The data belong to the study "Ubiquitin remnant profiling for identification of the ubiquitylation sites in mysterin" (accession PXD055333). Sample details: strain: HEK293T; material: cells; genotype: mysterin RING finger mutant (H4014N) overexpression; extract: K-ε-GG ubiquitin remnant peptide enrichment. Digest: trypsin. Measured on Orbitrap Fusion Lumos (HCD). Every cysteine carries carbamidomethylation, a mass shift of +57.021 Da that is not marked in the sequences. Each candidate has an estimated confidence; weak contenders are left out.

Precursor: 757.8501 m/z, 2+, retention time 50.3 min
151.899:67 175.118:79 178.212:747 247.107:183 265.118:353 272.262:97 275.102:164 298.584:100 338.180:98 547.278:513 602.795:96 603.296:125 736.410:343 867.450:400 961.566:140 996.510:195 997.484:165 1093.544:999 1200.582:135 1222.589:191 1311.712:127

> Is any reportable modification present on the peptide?
Yes. Mods: a diglycine remnant of ubiquitin on K8.

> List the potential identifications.
EYEPEMGK(+114.04)VYR (confidence 0.99)

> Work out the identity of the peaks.
1093.544 y8
547.278 y8 2+
867.450 y6
265.118 a2
736.410 y5
1222.589 y9
275.102 b2-H2O
603.296 y9-H2O 2+ isotope
338.180 y2
602.795 y9-H2O 2+
175.118 y1